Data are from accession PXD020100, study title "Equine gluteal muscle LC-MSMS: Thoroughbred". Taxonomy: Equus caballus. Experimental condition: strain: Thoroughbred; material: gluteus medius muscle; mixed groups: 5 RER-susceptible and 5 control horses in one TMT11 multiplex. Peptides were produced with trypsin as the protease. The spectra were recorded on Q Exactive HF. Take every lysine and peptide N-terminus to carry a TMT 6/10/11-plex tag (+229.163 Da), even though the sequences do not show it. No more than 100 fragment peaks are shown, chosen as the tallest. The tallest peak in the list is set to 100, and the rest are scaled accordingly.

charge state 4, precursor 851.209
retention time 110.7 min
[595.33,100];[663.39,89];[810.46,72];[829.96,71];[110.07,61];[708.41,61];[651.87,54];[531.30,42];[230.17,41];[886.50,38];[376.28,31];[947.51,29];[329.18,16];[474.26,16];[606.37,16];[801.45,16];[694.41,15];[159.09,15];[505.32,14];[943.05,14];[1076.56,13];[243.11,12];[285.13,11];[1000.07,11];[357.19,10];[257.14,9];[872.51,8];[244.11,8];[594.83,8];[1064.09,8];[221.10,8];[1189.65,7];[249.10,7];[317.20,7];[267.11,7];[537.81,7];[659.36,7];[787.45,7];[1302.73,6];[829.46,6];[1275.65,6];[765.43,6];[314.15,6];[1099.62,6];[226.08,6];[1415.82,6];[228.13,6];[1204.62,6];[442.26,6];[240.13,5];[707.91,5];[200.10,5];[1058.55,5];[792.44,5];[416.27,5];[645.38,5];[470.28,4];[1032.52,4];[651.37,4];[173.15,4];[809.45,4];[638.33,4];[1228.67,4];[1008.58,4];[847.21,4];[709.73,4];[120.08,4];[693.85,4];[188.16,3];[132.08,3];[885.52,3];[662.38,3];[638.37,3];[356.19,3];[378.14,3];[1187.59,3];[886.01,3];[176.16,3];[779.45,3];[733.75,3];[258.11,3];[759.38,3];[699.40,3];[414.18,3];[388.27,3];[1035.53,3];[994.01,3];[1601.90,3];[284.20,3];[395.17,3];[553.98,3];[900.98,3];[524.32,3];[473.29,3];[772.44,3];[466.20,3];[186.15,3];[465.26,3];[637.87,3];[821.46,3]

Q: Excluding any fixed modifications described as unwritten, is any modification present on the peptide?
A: No, nothing to report.

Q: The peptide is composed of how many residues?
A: Residue count: 24.

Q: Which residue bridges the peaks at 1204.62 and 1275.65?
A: A residue mass of 71.04, that of alanine (A), matches the observed gap of 71.03.

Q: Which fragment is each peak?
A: 376.28 [y1 +K], 505.32 [y2 +E], 606.37 [y3 +T], 663.39 [y4 +G], 810.46 [y5 +F], 947.51 [y6 +H], 474.26 [y6²⁺], 1076.56 [y7 +E], 1204.62 [y8 +Q], 1275.65 [y9 +A], 638.33 [y9²⁺], 759.38 [y11²⁺ +NQ], 900.98 [y14²⁺ +GLL], 994.01 [y15²⁺ +W], 317.20 [b1 +S], 416.27 [b2 +V], 531.30 [b3 +D], 473.29 [b5²⁺ +GK], 537.81 [b6²⁺ +E], 1189.65 [b7 +D], 595.33 [b7²⁺], 1302.73 [b8 +L], 651.87 [b8²⁺], 1415.82 [b9 +I], 708.41 [b9²⁺], 1601.90 [b10 +W], 801.45 [b10²⁺], 829.96 [b11²⁺ +G], 886.50 [b12²⁺ +L], 943.05 [b13²⁺ +L], 1000.07 [b14²⁺ +N], 1064.09 [b15²⁺ +Q], 1099.62 [b16²⁺ +A], 645.38 [y4-H2O], 792.44 [y5-H2O], 465.26 [y6-H2O²⁺], 1058.55 [y7-H2O], 1187.59 [y8-NH3], 693.85 [y10-NH3²⁺], 699.40 [b9-H2O²⁺], 821.46 [b11-NH3²⁺], 388.27 [a2], 200.10 [internal QA], 228.13 [internal LN], 243.11 [internal NQ], 244.11 [internal WG], 249.10 [internal EH-H2O], 257.14 [internal HF-CO], 258.11 [internal QE], 267.11 [internal EH], 284.20 [internal GLL], 285.13 [internal HF], 314.15 [internal NQA], 356.19 [internal LNQ], 357.19 [internal IWG], 395.17 [internal QEH], 414.18 [internal EHF], 466.20 [internal AQEH], 470.28 [internal LIWG], 659.36 [internal DGKE], 110.07 [immonium H], 120.08 [immonium F], 159.09 [immonium W], 230.17 [cleaved tag]

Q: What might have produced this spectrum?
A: SVDGKEDLIWGLLNQAQEHFGTEK, probability 0.99